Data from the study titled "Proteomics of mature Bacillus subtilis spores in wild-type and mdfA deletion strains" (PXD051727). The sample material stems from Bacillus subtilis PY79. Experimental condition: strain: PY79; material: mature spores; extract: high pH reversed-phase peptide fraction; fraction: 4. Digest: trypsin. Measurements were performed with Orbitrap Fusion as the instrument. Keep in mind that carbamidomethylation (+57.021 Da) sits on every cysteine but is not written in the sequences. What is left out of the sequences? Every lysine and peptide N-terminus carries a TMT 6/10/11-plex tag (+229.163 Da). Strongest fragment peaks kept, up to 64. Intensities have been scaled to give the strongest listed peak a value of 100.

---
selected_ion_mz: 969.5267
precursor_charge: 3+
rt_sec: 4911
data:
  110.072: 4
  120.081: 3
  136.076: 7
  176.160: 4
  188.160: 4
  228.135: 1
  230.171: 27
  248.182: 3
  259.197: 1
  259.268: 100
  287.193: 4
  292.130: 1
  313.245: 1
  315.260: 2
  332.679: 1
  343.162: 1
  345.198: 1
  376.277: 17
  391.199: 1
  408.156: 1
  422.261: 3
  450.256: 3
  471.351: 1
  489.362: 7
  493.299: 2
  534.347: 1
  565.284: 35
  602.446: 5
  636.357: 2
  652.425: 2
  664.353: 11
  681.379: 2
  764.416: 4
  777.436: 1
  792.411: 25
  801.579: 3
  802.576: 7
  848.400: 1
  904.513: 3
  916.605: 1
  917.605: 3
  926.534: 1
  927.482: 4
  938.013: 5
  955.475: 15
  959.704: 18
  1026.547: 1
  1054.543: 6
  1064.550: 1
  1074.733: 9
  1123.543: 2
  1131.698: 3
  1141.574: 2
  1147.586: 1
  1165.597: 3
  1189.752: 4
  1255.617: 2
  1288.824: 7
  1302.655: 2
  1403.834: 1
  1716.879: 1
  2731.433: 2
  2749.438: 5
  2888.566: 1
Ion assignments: y1 = 376.277, y2 = 489.362, y3 = 602.446, y4 = 959.704, y5 = 1074.733, y6 = 1189.752, y7 = 1288.824, b1 = 287.193, b2 = 450.256, b3 = 565.284, b4 = 664.353, b5 = 792.411, b6 = 955.475, b7 = 1054.543, b8 = 1141.574, b9 = 1255.617, y2-H2O = 471.351, a1 = 259.197, a2 = 422.261, a4 = 636.357, a5 = 764.416, a6 = 927.482, a7 = 1026.547, int(VQ) = 228.135, int(QY) = 292.130, int(DVQ) = 343.162, int(VQY) = 391.199, F immonium = 120.081, Y immonium = 136.076, intact tag = 230.171
Putative peptide: GYDVQYVSNFTDVDDKLIK
Probability: 0.99
Mods: only the fixed ones
Chemical formula: C124[13C]12H211N26[15N]3O40
Bond coverage: 16 of 18
Protein's organism: Bacillus subtilis
Neutral mass: 2905.558 Da
Stretches of unproven order: F10-D12